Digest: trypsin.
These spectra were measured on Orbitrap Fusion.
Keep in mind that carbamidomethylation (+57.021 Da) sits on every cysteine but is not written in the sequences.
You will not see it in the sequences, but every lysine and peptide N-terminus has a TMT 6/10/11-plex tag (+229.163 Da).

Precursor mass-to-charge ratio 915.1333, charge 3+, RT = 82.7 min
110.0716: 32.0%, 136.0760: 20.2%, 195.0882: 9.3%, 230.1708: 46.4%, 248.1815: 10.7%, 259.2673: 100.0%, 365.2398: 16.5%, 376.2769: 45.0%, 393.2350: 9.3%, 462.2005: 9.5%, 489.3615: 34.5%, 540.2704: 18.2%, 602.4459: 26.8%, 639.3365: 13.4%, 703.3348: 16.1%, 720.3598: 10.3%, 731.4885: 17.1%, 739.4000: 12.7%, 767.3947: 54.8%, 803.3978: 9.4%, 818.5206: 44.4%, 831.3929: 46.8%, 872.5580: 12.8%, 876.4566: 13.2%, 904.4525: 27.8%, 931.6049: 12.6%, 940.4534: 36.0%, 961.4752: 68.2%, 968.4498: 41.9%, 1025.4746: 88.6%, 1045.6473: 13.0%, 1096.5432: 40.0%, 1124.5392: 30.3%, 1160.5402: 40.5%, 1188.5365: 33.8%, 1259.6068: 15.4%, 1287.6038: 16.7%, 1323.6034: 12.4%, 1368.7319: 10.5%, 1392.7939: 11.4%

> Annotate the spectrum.
376.2769 (y1), 489.3615 (y2), 602.4459 (y3), 731.4885 (y4), 818.5206 (y5), 931.6049 (y6), 1045.6473 (y7), 1392.7939 (y10), 393.2350 (b1), 540.2704 (b2), 703.3348 (b3), 831.3929 (b4), 968.4498 (b5), 1025.4746 (b6), 1188.5365 (b7), 639.3365 (b3-64), 767.3947 (b4-64), 904.4525 (b5-64), 961.4752 (b6-64), 1124.5392 (b7-64), 1287.6038 (b8-64), 365.2398 (a1), 803.3978 (a4), 940.4534 (a5), 1160.5402 (a7), 195.0882 (internal HG), 462.2005 (internal PSYN), 110.0716 (Imm-H), 136.0760 (Imm-Y), 230.1708 (whole tag)

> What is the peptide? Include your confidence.
- YM(ox)YQHGYYPSYNLSELLK (firm, 99%)

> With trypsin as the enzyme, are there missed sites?
No, none.